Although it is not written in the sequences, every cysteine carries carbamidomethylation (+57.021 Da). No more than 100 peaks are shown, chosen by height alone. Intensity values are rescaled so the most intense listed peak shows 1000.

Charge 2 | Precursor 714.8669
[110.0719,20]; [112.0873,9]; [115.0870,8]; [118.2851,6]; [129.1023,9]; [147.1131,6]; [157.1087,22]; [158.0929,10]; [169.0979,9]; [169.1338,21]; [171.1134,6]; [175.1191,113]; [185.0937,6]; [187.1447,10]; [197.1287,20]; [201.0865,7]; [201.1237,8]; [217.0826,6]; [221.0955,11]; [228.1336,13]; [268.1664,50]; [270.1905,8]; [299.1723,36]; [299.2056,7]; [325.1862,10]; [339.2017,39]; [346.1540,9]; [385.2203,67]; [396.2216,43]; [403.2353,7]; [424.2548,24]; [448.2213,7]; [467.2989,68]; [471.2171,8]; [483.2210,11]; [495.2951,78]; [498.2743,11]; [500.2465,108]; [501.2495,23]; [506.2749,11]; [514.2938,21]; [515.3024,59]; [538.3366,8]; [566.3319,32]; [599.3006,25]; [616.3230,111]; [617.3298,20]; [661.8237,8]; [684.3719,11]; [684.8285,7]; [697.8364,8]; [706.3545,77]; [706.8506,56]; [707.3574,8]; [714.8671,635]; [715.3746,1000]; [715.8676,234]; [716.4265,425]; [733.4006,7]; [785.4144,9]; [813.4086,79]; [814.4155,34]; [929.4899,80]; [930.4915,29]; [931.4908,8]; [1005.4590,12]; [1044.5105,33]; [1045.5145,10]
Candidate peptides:
1) RLDDLAEPGVGMR - 99%
Modifications: none | Calculated mass: 1427.7191 Da | Mass error: +0.1 ppm | Matched intensity: 65% | From protein: SRPBCC family protein (Pden_1810, A1B313) | Species: Paracoccus denitrificans | Order not fixed by the main ion series: R1-L2, L5-A6, P8-M12
Marked peaks: y1 (175.1191), y6 (616.3230), y9 (929.4899), y10 (1044.5105), b2 (270.1905), b3 (385.2203), b4 (500.2465), b6 (684.3719), b7 (813.4086), y1-H2O (157.1087), y1-NH3 (158.0929), y3-NH3 (346.1540), y6-NH3 (599.3006), b4-NH3 (483.2210), a7 (785.4144), precursor-NH3++ (706.3545), precursor++ (714.8671), int(AE) (201.0865), immonium R-NH3 (112.0873), b4 isotope (501.2495), y6 isotope (617.3298), precursor-NH3++ isotope (706.8506), precursor-NH3++ 2nd isotope (707.3574), precursor++ isotope (715.3746), b7 isotope (814.4155), y9 isotope (930.4915), y9 2nd isotope (931.4908), y10 isotope (1045.5145)

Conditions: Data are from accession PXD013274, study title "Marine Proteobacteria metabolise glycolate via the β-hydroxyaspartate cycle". Organism(s): Paracoccus denitrificans PD1222. Enzymatic digestion was performed using trypsin. Source instrument: Q Exactive.